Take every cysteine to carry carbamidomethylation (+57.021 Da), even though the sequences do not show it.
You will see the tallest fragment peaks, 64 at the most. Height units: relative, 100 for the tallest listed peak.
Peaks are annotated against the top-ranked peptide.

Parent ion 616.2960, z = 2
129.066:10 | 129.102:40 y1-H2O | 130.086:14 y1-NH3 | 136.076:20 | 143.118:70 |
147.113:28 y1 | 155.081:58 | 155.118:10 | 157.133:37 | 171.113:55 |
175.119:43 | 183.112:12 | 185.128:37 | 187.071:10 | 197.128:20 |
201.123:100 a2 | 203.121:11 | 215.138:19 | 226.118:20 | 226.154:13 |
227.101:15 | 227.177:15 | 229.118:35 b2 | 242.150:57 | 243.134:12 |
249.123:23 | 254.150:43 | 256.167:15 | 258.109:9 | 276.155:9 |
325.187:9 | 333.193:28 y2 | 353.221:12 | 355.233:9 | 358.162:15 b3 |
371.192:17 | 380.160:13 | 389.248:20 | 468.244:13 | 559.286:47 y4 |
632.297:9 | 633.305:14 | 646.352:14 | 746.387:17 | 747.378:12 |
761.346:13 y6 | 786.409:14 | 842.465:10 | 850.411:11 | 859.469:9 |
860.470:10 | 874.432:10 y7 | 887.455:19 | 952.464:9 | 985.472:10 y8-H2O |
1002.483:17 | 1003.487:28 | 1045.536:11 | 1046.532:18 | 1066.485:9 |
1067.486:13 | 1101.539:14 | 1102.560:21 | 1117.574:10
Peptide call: DLEISDPEWK (99%)
PTMs: none; Chemical formula: C55H82N12O20; Calculated monoisotopic mass: 1230.5768 Da; Explained intensity: 25%; Bonds covered: 6 of 9; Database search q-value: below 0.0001; Species: Cupriavidus metallidurans; Precursor neutral mass: 1230.577 Da; Order taken from the database: D1-L2, S5-D6, P7-E8
Looks chimeric with: AVALAPGVVDTGM[Oxidation]QETIR, 3+, precursor 615.32. Ions: b2 171.113, y1 175.119, b3 242.150, b4 355.233, y3 389.248, y5 646.352, y7 850.411, y9 1066.485

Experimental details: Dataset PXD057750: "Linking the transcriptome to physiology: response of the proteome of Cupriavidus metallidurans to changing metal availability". Sample source (organism): Cupriavidus metallidurans CH34. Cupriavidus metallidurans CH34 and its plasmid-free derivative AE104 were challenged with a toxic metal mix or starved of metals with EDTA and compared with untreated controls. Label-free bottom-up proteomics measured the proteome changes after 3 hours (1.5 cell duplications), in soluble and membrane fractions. Experimental condition: medium: Tris-buffered mineral salt medium with sodium gluconate. The peptides result from digestion with trypsin. The instrument was Orbitrap Exploris 480, and the fragmentation method was HCD.